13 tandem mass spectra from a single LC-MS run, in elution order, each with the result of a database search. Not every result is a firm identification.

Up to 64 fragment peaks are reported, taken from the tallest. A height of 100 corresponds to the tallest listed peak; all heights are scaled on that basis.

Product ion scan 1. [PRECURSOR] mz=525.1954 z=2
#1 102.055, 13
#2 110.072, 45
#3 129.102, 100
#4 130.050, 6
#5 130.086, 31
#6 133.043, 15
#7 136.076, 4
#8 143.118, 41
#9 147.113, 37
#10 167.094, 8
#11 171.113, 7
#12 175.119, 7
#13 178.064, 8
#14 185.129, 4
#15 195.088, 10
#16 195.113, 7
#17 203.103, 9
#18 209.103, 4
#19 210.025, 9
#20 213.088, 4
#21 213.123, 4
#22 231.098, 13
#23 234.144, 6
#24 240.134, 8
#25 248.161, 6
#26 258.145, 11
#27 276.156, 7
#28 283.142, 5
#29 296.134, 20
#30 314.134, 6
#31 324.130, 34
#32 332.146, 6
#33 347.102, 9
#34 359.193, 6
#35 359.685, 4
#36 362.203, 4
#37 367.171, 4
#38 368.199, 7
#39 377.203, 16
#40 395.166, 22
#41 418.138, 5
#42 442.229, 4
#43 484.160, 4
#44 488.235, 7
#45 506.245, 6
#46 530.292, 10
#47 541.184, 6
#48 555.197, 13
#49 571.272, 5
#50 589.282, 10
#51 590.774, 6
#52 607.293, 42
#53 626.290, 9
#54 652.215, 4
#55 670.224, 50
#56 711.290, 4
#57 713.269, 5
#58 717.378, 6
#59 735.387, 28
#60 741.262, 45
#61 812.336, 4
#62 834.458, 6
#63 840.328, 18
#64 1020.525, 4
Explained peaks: none made
Assignment: no confident match

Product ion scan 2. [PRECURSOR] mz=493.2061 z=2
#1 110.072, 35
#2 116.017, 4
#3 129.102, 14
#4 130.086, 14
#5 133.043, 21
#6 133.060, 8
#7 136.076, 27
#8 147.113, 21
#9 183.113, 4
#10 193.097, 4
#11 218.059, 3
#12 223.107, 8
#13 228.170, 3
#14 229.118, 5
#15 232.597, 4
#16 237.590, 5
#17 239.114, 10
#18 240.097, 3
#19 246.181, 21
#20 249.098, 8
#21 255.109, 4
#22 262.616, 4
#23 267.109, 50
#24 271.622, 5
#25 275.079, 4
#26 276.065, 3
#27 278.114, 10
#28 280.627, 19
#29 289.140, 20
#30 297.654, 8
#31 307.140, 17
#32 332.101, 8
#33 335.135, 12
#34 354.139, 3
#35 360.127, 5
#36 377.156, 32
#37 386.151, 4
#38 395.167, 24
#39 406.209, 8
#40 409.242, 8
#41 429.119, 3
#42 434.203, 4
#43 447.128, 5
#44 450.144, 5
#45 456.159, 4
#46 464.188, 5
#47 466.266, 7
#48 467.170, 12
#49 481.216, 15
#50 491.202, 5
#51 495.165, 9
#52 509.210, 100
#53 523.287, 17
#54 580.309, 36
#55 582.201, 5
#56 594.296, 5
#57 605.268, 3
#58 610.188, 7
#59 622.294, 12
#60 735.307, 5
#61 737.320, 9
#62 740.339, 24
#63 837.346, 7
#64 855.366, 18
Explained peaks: none made
Assignment: no peptide assigned
Part of the spectrum fits: HEQNIDC(+57.02)GGGYVK (3+, m/z 492.89): y1 147.113, y2 246.181, b2 267.109, b3 395.167, y3 409.242, y4 466.266, b4 509.210, y5 523.287, y6 580.309, b5 622.294, b6 737.320, y7 740.339, y8 855.366

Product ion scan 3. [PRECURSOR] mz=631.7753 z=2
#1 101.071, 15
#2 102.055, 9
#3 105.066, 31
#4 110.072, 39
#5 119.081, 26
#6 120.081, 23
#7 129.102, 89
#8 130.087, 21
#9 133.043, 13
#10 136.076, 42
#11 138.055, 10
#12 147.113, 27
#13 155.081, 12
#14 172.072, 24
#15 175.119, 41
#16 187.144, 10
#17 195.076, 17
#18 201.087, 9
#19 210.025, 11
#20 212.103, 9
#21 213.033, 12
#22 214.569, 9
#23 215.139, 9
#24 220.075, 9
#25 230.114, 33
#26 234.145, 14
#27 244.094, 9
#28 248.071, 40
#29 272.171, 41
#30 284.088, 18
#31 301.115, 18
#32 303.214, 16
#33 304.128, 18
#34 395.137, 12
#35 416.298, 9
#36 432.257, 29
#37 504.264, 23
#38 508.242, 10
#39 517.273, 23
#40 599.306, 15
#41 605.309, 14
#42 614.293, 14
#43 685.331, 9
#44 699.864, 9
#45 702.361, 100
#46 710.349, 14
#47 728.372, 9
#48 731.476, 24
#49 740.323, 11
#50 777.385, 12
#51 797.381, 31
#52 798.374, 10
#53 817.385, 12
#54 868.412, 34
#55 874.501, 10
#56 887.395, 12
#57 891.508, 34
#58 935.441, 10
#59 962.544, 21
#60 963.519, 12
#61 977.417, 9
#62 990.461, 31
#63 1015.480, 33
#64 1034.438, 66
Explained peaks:
  147.113 y1
  303.214 y2
  432.257 y3
  710.349 y5
  797.381 y6
  868.412 y7
  1015.480 y8
  508.242 y8 2+
  248.071 b2
  395.137 b3
  129.102 y1-H2O
  130.087 y1-NH3
  220.075 a2
  102.055 imm. E
  120.081 imm. F
  133.043 imm. C(cam)
  136.076 imm. Y
Assignment: SC(+57.02)FASYDERK (prob. 0.95)
Precursor mass error: -2.9 ppm
Stretches of unproven order: S1-C2, Y6-D7

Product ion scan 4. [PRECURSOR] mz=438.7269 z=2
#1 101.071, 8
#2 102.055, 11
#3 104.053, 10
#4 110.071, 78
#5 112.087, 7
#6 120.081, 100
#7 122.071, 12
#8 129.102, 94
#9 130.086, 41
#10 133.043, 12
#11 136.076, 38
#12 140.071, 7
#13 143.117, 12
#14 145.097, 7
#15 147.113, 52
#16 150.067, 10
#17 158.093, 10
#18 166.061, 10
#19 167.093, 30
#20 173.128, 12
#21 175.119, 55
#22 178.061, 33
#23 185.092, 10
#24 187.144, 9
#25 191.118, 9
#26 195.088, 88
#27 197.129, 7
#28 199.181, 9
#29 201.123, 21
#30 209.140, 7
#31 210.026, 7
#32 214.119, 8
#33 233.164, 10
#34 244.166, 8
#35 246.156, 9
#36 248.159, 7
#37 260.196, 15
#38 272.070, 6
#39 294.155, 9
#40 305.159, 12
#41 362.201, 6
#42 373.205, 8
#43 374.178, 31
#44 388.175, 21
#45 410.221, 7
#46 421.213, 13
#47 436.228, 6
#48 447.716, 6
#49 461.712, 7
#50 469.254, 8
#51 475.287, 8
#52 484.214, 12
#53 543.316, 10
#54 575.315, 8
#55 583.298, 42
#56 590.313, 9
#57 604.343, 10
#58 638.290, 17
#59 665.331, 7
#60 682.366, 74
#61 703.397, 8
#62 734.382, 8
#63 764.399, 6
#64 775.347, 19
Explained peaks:
  175.119 y1
  469.254 y3
  583.298 y4
  682.366 y5
  410.221 y6 2+
  195.088 b2
  294.155 b3
  158.093 y1-NH3
  305.159 y2-NH3
  167.093 a2
  214.119 internal VN
  110.071 imm. H
  112.087 imm. R-NH3
  120.081 imm. F
Assignment: GHVNFFR (prob. 0.80) or another sequence or form (prob. 0.20)

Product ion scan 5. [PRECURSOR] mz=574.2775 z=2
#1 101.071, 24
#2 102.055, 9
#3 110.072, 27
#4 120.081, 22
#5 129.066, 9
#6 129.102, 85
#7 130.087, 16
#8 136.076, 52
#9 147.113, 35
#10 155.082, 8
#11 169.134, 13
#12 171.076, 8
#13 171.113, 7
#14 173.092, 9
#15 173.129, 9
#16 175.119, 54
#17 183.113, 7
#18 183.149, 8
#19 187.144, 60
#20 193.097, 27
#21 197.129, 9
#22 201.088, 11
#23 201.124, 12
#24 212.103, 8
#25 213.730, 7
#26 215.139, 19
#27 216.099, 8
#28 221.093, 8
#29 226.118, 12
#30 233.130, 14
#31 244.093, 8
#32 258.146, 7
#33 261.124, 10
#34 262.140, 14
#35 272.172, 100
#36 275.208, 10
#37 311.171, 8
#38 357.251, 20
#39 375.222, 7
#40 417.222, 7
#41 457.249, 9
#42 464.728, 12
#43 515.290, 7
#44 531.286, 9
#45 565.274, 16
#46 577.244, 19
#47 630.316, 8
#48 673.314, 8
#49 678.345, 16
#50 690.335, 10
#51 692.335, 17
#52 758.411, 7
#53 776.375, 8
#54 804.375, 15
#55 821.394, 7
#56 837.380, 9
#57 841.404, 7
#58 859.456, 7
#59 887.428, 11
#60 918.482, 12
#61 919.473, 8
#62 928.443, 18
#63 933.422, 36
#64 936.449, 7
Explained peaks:
  175.119 y1
  417.222 y4
  690.335 y6
  804.375 y7
  933.422 y8
  215.139 b2
  673.314 y6-NH3
  197.129 b2-H2O
  187.144 a2
  565.274 precursor-H2O 2+
  102.055 imm. E
Assignment: TIENLC(+57.02)ANGR (prob. 0.90)
Precursor mass error: -4.1 ppm
Stretches of unproven order: T1-I2, L5-C6, A7-G9

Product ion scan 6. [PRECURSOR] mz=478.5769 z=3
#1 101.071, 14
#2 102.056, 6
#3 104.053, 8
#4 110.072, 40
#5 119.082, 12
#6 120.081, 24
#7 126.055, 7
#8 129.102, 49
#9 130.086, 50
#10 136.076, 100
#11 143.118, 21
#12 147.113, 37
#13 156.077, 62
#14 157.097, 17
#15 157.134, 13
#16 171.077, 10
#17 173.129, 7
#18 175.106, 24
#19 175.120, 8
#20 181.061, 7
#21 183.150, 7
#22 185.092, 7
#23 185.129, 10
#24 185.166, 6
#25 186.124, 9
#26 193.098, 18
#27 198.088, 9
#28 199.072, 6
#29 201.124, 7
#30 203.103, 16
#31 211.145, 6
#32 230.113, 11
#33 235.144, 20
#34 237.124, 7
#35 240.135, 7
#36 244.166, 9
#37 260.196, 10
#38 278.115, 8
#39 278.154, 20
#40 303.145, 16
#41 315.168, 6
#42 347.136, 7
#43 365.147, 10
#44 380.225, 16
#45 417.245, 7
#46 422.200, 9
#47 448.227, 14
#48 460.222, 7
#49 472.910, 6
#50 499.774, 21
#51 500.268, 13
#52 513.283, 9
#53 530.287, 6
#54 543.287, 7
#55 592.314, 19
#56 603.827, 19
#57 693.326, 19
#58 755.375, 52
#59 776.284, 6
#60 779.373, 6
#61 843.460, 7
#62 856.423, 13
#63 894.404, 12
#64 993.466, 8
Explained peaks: none made
Assignment: none found

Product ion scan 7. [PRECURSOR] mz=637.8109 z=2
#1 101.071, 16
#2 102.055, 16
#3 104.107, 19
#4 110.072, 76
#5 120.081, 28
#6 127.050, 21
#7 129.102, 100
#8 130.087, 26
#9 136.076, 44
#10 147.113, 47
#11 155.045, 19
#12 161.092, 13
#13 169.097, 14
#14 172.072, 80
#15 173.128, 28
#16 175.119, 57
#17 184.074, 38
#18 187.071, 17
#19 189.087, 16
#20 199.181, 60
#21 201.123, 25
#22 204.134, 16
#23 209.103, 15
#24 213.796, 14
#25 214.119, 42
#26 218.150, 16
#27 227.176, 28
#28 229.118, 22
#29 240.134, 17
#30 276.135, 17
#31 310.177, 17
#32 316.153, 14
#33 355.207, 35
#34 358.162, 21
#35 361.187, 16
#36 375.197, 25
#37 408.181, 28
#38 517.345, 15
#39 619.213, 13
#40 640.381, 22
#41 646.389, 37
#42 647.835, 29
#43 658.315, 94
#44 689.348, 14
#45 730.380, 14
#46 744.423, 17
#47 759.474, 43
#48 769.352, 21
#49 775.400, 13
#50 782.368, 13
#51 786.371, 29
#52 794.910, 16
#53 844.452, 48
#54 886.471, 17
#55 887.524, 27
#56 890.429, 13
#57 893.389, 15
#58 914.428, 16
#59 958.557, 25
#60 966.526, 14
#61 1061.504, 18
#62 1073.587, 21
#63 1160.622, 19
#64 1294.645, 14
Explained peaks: none made
Assignment: no confident match
Part of the spectrum fits: ISDAQIETLKR (2+, m/z 637.36): y1 175.119, b2 201.123, b3 316.153, y4 517.345, y5 646.389, y6 759.474, y10 1160.622

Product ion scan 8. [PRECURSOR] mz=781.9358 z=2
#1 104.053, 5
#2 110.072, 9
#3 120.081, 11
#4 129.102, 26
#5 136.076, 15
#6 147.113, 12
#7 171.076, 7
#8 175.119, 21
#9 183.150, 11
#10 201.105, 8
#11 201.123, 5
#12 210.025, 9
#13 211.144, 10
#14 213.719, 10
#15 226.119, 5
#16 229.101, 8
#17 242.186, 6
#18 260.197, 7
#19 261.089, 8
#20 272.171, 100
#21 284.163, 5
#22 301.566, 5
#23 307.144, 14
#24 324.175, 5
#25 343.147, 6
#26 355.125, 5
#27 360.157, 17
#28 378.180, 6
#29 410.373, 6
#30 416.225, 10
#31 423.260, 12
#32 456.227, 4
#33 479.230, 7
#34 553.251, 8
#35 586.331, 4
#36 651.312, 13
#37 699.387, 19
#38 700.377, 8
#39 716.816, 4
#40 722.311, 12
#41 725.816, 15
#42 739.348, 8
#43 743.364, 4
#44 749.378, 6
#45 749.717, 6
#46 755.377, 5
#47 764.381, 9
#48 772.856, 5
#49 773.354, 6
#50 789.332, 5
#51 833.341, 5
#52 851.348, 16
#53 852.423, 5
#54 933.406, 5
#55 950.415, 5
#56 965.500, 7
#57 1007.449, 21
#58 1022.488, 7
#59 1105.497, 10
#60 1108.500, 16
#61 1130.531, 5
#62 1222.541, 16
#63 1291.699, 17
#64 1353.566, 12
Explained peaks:
  175.119 y1
  272.171 y2
  739.348 y6
  852.423 y7
  242.186 b2
  1291.699 b11
  110.072 imm. H
Assignment: LKDIQLLTHNDPR (prob. 0.80) or another sequence or form (prob. 0.20)

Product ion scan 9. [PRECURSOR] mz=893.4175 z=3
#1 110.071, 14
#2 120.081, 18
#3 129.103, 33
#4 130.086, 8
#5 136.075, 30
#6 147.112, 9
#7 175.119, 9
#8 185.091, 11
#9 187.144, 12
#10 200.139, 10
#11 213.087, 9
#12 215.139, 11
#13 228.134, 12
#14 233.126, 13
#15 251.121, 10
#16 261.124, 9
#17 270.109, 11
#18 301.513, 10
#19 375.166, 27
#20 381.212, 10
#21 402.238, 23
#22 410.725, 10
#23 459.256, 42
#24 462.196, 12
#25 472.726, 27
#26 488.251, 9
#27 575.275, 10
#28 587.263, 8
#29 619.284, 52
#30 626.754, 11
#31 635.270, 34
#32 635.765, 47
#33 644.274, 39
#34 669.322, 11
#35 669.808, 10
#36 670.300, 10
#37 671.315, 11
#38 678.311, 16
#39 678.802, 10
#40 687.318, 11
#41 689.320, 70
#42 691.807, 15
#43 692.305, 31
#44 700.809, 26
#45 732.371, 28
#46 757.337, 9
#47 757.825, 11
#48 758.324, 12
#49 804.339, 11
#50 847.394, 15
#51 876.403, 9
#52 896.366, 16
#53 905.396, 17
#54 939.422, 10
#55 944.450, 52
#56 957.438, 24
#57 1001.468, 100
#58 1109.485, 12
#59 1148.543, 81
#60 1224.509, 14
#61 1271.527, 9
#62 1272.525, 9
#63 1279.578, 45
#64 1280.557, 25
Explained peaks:
  175.119 y1
  689.320 y6
  804.339 y7
  905.396 y8
  1109.485 y10
  1224.509 y11
  671.315 b6
  957.438 b9
  939.422 b9-H2O
  669.322 b13-H2O 2+
  129.103 a2
  110.071 imm. H
  120.081 imm. F
Assignment: VGETFHASQPSLTVDGFTDPSNSER (prob. 0.90)
Precursor mass error: +1.9 ppm
Stretches of unproven order: V1-H6, A7-Q9, P10-V14, G16-F17, P20-E24

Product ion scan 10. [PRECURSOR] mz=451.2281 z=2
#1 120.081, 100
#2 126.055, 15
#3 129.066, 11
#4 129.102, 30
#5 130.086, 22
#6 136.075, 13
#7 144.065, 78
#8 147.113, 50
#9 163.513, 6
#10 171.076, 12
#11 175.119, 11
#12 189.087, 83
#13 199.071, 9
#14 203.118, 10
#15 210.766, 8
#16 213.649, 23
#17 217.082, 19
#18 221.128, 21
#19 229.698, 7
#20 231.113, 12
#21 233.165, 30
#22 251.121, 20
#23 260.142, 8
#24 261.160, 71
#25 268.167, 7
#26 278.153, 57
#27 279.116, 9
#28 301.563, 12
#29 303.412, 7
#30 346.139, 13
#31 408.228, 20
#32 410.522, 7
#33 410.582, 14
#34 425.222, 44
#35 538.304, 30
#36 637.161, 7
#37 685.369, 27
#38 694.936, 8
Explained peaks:
  147.113 y1
  278.153 y2
  425.222 y3
  538.304 y4
  685.369 y5
  217.082 b2
  129.102 y1-H2O
  130.086 y1-NH3
  260.142 y2-H2O
  199.071 b2-H2O
  346.139 b3-H2O
  189.087 a2
  233.165 internal FL-CO
  251.121 internal FM-CO
  261.160 internal FL
  279.116 internal FM
  408.228 internal FLF
  120.081 imm. F
Assignment: DTFLFMK (prob. 0.90)
Precursor mass error: +0.1 ppm
Stretches of unproven order: D1-T2

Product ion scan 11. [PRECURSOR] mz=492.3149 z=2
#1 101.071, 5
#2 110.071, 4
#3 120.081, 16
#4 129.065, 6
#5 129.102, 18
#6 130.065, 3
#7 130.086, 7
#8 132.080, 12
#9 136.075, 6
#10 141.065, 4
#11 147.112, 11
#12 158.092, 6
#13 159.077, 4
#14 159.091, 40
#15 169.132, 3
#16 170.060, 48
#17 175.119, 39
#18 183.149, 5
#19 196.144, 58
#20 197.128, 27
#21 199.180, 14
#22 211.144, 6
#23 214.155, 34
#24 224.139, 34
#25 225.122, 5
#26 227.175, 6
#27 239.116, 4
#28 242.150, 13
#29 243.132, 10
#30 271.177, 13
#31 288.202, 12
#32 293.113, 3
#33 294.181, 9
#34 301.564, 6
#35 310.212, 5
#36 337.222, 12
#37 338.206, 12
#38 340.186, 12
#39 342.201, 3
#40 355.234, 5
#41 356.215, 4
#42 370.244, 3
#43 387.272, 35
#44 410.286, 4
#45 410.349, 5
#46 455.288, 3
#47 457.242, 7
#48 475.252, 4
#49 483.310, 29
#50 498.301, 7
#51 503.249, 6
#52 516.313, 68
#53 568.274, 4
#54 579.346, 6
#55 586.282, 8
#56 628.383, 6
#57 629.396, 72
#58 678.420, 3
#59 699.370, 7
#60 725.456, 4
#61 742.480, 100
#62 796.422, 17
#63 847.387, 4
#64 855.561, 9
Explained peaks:
  175.119 y1
  288.202 y2
  516.313 y4
  629.396 y5
  742.480 y6
  855.561 y7
  242.150 b2
  355.234 b3
  158.092 y1-NH3
  271.177 y2-NH3
  498.301 y4-H2O
  725.456 y6-NH3
  224.139 b2-H2O
  225.122 b2-NH3
  337.222 b3-H2O
  338.206 b3-NH3
  678.420 b6-H2O
  101.071 a1
  214.155 a2
  483.310 precursor-H2O 2+
  199.180 internal II-CO
  227.175 internal II
  342.201 internal IID
  455.288 internal IIID
Assignment: QIIIDILR (prob. 0.95)
Precursor mass error: -2.3 ppm
Stretches of unproven order: D5-I6

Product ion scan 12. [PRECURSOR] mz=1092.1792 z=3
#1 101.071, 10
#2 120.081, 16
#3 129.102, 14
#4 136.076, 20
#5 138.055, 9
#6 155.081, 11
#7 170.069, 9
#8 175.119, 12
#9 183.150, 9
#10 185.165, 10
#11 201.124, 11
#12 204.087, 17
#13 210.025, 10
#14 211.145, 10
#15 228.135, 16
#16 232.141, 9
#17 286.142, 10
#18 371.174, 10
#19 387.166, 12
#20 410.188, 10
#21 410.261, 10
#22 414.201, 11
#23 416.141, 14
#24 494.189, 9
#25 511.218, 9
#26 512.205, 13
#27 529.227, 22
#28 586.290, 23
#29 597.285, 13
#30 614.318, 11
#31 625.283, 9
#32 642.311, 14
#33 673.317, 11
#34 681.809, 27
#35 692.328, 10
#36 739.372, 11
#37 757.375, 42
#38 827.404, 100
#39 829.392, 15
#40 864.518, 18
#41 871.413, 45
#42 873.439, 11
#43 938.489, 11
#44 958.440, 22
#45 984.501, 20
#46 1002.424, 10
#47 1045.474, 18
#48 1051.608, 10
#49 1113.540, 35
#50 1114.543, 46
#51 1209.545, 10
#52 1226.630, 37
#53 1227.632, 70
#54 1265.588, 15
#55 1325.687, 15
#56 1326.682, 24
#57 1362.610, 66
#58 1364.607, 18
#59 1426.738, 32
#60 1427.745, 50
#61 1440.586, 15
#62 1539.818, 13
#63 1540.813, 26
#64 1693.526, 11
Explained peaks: none made
Assignment: not identified

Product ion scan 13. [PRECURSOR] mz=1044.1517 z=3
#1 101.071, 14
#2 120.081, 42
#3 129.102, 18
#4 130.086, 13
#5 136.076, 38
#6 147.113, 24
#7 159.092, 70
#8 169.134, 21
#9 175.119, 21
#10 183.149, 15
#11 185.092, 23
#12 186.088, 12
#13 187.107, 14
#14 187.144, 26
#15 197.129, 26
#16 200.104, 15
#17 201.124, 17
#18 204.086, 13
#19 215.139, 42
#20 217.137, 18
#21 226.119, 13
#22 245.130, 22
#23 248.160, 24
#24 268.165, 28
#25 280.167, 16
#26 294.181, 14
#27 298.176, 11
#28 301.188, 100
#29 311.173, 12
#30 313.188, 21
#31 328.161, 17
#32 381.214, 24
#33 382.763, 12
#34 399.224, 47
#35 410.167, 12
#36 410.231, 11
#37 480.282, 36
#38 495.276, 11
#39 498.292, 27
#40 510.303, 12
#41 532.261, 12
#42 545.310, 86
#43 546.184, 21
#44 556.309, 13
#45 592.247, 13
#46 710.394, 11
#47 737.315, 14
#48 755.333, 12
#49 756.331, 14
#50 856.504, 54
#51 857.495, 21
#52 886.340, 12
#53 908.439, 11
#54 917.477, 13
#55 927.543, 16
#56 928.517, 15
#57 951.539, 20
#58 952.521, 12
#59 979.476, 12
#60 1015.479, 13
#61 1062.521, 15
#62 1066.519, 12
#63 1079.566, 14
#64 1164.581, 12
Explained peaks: none made
Assignment: no peptide assigned

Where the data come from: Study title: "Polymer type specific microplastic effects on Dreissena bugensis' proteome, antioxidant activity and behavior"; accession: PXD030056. Species: Dreissena rostriformis bugensis. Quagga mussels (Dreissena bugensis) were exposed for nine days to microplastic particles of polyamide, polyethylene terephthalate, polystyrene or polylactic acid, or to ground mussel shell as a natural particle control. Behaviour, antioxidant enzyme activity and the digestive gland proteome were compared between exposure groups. Sample details: material: digestive gland. Enzymatic digestion was performed using trypsin. Instrument | Q Exactive HF-X.